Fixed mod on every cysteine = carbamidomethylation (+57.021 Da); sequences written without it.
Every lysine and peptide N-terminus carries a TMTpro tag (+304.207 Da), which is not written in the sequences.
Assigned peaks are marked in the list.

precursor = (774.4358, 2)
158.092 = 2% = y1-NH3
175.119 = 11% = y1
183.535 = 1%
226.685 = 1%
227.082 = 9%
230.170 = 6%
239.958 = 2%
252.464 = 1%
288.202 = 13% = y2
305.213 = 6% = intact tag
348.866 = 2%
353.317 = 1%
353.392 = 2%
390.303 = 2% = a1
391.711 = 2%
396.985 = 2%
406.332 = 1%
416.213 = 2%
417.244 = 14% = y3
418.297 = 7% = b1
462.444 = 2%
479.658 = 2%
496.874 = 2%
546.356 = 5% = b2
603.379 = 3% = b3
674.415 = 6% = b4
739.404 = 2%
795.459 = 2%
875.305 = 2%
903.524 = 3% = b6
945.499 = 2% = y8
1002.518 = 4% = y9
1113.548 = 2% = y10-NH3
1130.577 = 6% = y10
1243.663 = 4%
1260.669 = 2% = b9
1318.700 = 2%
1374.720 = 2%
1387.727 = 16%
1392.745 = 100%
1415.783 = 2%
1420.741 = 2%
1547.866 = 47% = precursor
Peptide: LQGATQLDEIR (confidence 0.99)
Molecular formula: C60[13C]7H115N17[15N]2O22; Calculated monoisotopic mass: 1546.8640 Da; Mass error: -4.5 ppm; Backbone bonds with an ion: 8 of 10

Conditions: Proteolysis: trypsin. What were the spectra measured on? Orbitrap Exploris 480. Peaks come from MaxQuant's processed lists, in which most multiply charged fragments are given as 1+.